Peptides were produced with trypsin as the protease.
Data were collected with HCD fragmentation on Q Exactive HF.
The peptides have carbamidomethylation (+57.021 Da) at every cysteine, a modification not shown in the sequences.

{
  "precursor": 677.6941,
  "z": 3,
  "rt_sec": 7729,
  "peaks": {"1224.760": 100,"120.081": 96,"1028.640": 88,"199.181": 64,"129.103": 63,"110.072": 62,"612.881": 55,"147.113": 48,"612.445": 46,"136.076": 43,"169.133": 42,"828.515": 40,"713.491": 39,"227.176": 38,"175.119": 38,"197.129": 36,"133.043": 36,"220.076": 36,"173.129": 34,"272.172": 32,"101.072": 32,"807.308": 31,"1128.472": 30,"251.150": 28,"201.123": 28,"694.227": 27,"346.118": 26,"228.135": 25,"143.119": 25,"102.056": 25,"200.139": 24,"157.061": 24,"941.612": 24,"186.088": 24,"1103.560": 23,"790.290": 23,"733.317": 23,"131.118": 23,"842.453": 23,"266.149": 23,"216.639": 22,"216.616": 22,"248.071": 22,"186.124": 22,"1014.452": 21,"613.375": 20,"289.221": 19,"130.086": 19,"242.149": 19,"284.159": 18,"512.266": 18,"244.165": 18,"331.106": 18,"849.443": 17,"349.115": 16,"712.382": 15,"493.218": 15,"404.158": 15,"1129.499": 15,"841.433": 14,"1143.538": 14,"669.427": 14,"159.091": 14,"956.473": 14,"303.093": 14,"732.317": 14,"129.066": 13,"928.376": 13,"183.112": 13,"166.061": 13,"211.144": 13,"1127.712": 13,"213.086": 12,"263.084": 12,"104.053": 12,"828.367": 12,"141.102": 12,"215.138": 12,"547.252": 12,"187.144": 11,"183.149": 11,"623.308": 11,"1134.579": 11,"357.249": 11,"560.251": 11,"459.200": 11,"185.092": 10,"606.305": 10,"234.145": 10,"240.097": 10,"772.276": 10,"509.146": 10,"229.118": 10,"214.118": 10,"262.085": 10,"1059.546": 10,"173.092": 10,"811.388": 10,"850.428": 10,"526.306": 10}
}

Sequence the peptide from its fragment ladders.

In neutral form, the 3+ precursor at m/z 677.6941 has a mass of 2030.060 Da.

y ions: C-terminus first, starting mass water plus a proton (19.018):
y1 147.113: +128.095 = K
y2 289.221: +142.108 = K(+14.02)
y? 612.445: +323.224 = a stretch that the mass alone does not identify
y? 713.491: +101.046 = T
y? 828.515: +115.024 = D
y? 941.612: +113.097 = L/I
y? 1028.640: +87.028 = S
y? 1127.712: +99.072 = V
y? 1224.760: +97.048 = P
What is left from the last y ion to MH+: 806.31 = a stretch that the mass alone does not identify

b ions: N-terminus first, starting mass one proton (1.007):
b2 248.071: +247.064 = a mass that would fit C(+57.02) + S
b3 349.115: +101.044 = T
b4 509.146: +160.031 = C(+57.02)
b6 694.227: +185.081 = a mass that would fit A + N, or G + Q
b7 807.308: +113.081 = L/I

Partial sequence: <247.064>TC<185.081>LPVSLDT<323.224>K(+14.02)K. I and L are not distinguished.

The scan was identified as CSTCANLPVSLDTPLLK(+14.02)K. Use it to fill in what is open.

C(+57.02)S weighs 247.063, for the gap of 247.064.
AN weighs 185.080, for the gap of 185.081.
PLL weighs 323.221, for the gap of 323.224.
The peptide's calculated mass is 2030.054 Da.

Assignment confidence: 90%
Annotation:
129.103	y(1)-H2O
130.086	y(1)-NH3
133.043	a(1)
147.113	y(1)
220.076	a(2)
248.071	b(2)
266.149	int PVS-H2O
284.159	int PVS
289.221	y(2)
331.106	b(3)-H2O
346.118	int CAN
349.115	b(3)
357.249	y(6) 2+
459.200	int CANL
509.146	b(4)
612.445	y(5)
612.881	y(11) 2+
669.427	y(12) 2+
694.227	b(6)
713.491	y(6)
790.290	b(7)-NH3
807.308	b(7)
828.515	y(7)
941.612	y(8)
1028.640	y(9)
1127.712	y(10)
1224.760	y(11)